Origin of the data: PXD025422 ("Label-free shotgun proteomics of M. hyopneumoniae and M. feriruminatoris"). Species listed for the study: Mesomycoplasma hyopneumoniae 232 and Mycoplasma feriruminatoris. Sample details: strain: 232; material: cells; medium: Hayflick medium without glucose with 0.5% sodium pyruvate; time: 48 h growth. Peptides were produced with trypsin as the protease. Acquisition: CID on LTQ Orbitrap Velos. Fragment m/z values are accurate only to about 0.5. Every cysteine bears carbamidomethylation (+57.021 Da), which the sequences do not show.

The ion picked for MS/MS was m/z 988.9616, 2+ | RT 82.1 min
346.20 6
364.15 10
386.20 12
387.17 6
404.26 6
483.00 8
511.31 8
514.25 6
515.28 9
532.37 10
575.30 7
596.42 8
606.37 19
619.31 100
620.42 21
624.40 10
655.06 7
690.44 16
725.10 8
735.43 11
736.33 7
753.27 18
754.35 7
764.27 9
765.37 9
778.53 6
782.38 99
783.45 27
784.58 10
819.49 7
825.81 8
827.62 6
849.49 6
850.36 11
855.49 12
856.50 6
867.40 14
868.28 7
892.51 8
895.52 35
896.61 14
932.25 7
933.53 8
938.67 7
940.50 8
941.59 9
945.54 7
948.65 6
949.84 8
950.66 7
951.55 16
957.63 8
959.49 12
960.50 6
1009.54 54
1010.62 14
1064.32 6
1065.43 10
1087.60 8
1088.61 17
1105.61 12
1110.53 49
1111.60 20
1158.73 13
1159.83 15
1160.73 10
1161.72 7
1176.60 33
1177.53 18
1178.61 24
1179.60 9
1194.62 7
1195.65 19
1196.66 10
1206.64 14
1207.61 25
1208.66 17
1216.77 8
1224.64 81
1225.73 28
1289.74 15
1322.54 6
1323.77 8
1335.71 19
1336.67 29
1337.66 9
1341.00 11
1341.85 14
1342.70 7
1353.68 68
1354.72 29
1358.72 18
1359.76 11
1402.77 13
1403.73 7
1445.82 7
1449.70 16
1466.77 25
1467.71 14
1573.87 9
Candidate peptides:
1) FTDFLENTNLYSQQEK - 99%
Mods: none
Molecular formula: C88H129N21O31
Precursor error: -3.9 ppm
Intensity explained: 70%
Backbone bonds with an ion: 11 of 15
Residues the ladder does not order: F1-D3, Q14-K16
Peak labels: y3+ (404.26), y4+ (532.37), y5+ (619.31), y6+ (782.38), y7+ (895.52), y8+ (1009.54), y9+ (1110.53), y10+ (1224.64), y11+ (1353.68), y12+ (1466.77), b3+ (364.15), b4+ (511.31), b5+ (624.40), b6+ (753.27), b7+ (867.40), b10+ (1195.65), b11+ (1358.72), b12+ (1445.82), b13+ (1573.87), y4-H2O+ (514.25), y4-NH3+ (515.28), y10-H2O+ (1206.64), y10-NH3+ (1207.61), y11-H2O+ (1335.71), y11-NH3+ (1336.67), y12-NH3+ (1449.70), b3-H2O+ (346.20), b5-H2O+ (606.37), b6-H2O+ (735.43), b7-H2O+ (849.49), b7-NH3+ (850.36), b8-NH3+ (951.55), b9-NH3+ (1065.43), b10-NH3+ (1178.61), a5+ (596.42), a8+ (940.50), y5+ isotope (620.42), b6+ isotope (754.35), y6+ isotope (783.45), b7+ isotope (868.28), y7+ isotope (896.61), y8+ isotope (1010.62), y9+ isotope (1111.60), b10-NH3+ isotope (1179.60), b10+ isotope (1196.66), y10-NH3+ isotope (1208.66), y10+ isotope (1225.73), y11-NH3+ isotope (1337.66), y11+ isotope (1354.72), b11+ isotope (1359.76), y12+ isotope (1467.71)